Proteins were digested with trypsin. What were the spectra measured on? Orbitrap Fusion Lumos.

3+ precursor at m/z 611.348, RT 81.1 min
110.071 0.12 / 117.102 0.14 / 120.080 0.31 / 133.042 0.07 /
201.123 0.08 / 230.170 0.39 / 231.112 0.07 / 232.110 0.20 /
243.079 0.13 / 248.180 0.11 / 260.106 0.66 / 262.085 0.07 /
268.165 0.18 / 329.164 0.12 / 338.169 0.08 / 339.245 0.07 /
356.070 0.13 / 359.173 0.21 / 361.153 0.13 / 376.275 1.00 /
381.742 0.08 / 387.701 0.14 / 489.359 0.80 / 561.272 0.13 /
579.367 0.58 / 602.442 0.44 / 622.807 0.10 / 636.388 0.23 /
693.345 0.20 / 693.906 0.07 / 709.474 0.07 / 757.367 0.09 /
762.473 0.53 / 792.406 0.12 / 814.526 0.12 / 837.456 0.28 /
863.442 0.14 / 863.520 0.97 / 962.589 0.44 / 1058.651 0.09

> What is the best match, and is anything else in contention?
[+229.1629]-TDDGRPFPQ[+0.9840]VIK[+229.1629]
Estimated confidence: 0.95
Alternative assignments: none

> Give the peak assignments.
120.080  imm(F)
230.170  cleaved tag
376.275  y1
387.701  b5++
489.359  y2
561.272  b3
622.807  b9++
636.388  y9++
693.906  y10++
757.367  b5-NH3
814.526  y5
1058.651  y7

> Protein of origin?
Fructose-bisphosphate aldolase (ALDOA, A0ABI7ZTN8), residues 167 to 178.